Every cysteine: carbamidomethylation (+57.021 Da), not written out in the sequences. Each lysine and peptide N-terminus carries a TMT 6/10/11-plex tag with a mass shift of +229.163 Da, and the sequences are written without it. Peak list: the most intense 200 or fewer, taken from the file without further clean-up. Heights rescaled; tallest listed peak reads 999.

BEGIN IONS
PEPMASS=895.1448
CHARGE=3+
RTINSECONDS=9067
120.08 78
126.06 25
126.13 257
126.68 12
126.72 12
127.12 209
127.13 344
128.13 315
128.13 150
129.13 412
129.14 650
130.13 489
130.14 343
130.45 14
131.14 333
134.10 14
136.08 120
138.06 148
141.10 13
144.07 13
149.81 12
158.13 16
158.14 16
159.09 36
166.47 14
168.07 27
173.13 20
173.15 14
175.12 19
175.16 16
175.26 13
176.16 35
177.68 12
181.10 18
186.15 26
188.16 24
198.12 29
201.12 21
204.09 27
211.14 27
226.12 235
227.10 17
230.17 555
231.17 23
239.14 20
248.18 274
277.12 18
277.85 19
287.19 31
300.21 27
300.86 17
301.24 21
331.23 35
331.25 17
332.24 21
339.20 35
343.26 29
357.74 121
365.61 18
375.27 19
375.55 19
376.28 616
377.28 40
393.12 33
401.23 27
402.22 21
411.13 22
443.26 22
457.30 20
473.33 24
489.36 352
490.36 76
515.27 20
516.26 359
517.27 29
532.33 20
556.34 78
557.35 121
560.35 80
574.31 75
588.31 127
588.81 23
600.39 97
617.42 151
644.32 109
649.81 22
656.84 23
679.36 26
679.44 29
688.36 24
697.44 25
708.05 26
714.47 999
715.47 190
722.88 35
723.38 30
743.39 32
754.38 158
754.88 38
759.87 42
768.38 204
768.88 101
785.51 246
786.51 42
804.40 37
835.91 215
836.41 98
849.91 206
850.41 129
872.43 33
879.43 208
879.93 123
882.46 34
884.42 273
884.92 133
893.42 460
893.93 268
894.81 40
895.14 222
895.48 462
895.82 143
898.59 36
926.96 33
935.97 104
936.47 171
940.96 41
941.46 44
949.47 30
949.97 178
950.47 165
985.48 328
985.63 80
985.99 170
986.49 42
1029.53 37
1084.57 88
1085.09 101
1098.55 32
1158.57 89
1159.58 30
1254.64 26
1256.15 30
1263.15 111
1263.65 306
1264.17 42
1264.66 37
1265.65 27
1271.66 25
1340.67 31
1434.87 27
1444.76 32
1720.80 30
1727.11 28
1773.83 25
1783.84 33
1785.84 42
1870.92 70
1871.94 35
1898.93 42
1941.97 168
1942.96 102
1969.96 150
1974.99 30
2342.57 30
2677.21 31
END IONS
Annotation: 376.28 is y(1); 489.36 is y(2); 617.42 is y(3); 714.47 is y(4); 357.74 is y(4)^2; 785.51 is y(5); 898.59 is y(6); 985.63 is y(7); 287.19 is b(1); 401.23 is b(2); 516.26 is b(3); 644.32 is b(4); 743.39 is b(5); 588.31 is b(8)^2; 688.36 is b(10)^2; 768.38 is b(11)^2; 849.91 is b(12)^2; 1785.84 is b(13); 893.42 is b(13)^2; 1898.93 is b(14); 949.97 is b(14)^2; 1969.96 is b(15); 985.48 is b(15)^2; 600.39 is y(3)-NH3; 697.44 is y(4)-NH3; 882.46 is b(6)-NH3; 1029.53 is b(7)-NH3; 515.27 is b(7)-NH3^2; 1158.57 is b(8)-NH3; 1271.66 is b(9)-NH3; 679.36 is b(10)-H2O^2; 759.87 is b(11)-NH3^2; 884.42 is b(13)-H2O^2; 940.96 is b(14)-H2O^2; 1870.92 is a(14); 1941.97 is a(15); 895.14 is p^3; 173.13 is internal LS-CO; 198.12 is internal PQ-CO; 201.12 is internal LS; 226.12 is internal PQ; 277.12 is internal FE; 339.20 is internal PQI; 393.12 is internal SCY-H2O; 411.13 is internal SCY; 120.08 is F immonium; 136.08 is Y immonium; 230.17 is cleaved tag; 126.13 is reporter; 127.12 is reporter; 127.13 is reporter; 128.13 is reporter; 128.13 is reporter; 129.13 is reporter; 129.14 is reporter; 130.13 is reporter; 130.14 is reporter; 131.14 is reporter; 231.17 is cleaved tag 13C; 377.28 is y(1) 13C; 490.36 is y(2) 13C; 517.27 is b(3) 13C; 588.81 is b(8)^2 13C; 715.47 is y(4) 13C; 768.88 is b(11)^2 13C; 786.51 is y(5) 13C; 850.41 is b(12)^2 13C; 884.92 is b(13)-H2O^2 13C; 893.93 is b(13)^2 13C; 895.48 is p^3 13C; 895.82 is p^3 13C2; 941.46 is b(14)-H2O^2 13C; 950.47 is b(14)^2 13C; 985.99 is b(15)^2 13C; 986.49 is b(15)^2 13C2; 1159.58 is b(8)-NH3 13C
Top hit: GNDQVRFELSCYSLAPQIK - 0.99
Elemental formula: C113[13C]8H193N29[15N]2O35S
Theoretical neutral mass: 2682.4205 Da
Precursor mass error: -3.0 ppm
Share of listed intensity explained: 75%
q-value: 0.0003
From protein: Argininosuccinate synthase (ASS1, P00966)
Species: Homo sapiens
Order not fixed by the main ion series: R6-E8, L9-S10

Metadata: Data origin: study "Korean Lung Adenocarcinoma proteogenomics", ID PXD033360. The sample comes from Homo sapiens. Experimental condition: material: lung tissue; clinical group: never-smoker lung adenocarcinoma without EGFR or ALK alteration; extract: tryptic peptides, high-pH reversed-phase fraction, global proteome; fraction: 5. The digestion used trypsin. Measured on Q Exactive (HCD).